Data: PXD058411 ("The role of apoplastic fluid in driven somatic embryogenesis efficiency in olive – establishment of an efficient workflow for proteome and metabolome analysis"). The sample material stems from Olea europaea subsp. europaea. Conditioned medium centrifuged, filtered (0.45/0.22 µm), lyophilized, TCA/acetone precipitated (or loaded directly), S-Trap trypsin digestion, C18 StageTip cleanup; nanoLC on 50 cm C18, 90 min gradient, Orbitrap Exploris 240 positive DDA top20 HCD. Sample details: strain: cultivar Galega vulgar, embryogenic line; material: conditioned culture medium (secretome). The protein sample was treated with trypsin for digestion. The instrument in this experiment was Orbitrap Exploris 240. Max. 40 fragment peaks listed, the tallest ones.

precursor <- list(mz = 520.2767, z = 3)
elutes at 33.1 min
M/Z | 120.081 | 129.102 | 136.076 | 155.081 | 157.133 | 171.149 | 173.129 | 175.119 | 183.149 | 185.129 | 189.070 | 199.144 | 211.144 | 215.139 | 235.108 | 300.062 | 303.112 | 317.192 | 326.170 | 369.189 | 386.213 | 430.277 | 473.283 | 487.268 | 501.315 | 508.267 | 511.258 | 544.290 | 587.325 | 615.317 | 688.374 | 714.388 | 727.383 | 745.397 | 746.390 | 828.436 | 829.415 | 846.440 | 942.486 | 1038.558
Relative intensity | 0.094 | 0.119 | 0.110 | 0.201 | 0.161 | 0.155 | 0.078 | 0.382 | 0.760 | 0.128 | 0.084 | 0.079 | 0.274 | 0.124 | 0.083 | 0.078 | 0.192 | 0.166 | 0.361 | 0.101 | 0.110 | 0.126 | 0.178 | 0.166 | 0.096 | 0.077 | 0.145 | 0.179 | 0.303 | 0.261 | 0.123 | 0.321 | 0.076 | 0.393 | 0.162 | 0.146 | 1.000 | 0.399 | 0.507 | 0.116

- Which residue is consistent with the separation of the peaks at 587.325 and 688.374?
  The distance between the peaks is 101.049, which fits the residue mass of threonine (T), 101.048.

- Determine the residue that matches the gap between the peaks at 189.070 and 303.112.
  For a gap of 114.042, the match is asparagine (N), with residue mass 114.043.

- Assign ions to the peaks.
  {"y1": 175.119, "y4": 473.283, "y5": 587.325, "y6": 688.374, "y7": 745.397, "y8": 846.440, "y14 2+": 714.388, "b2": 189.070, "b3": 303.112, "y7-H2O": 727.383, "y8-H2O": 828.436, "y8-NH3": 829.415, "y10-H2O": 1038.558, "internal PL-CO": 183.149, "internal PL": 211.144, "internal LT": 215.139}

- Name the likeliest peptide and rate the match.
  MGNLSPLTGTNGQIR - very likely, 90%

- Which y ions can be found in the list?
  y1, y4, y5, y6, y7, y8 and y14.

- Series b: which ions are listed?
  b2 and b3.